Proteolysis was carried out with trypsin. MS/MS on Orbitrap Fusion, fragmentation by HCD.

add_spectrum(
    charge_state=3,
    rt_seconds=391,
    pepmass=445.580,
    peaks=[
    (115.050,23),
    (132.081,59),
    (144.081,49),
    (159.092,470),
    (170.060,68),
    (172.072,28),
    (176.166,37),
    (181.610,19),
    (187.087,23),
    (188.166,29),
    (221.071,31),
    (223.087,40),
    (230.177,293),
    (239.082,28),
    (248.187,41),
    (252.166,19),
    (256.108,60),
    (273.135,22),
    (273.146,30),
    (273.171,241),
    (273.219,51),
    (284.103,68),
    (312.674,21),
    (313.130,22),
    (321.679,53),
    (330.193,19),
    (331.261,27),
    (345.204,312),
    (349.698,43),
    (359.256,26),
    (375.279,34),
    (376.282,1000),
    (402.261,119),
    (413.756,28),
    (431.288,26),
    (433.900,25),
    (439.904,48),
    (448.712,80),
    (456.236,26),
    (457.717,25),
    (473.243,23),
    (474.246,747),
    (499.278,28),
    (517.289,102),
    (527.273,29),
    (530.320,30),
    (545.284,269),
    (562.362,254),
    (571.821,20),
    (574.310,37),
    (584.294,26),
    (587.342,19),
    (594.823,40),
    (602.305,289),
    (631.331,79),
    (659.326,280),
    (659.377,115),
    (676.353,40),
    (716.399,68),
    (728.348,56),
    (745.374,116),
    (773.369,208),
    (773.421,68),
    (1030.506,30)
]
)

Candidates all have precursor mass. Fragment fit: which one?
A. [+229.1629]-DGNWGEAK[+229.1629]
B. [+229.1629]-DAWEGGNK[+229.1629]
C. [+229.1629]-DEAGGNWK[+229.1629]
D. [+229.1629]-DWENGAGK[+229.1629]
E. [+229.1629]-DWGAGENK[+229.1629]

Choice C, [+229.1629]-DEAGGNWK[+229.1629]. For the b and y ions, the match counts are 2 for A, 3 for B, 8 for C, 2 for D and 3 for E.

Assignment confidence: near certain
Fragment matches: int GG = 115.050 | imm(W) = 159.092 | int GN = 172.072 | y2-NH3(2+) = 273.171 | y3-NH3(2+) = 330.193 | b1 = 345.204 | y1-NH3 = 359.256 | y1 = 376.282 | parent-NH3(3+) = 439.904 | b2-H2O = 456.236 | b2 = 474.246 | a3 = 517.289 | b3-H2O = 527.273 | b3 = 545.284 | y2 = 562.362 | a4 = 574.310 | b4-H2O = 584.294 | b4 = 602.305 | a5 = 631.331 | b5 = 659.326 | y3-NH3 = 659.377 | y4-NH3 = 716.399 | a6 = 745.374 | b6 = 773.369 | y5-NH3 = 773.421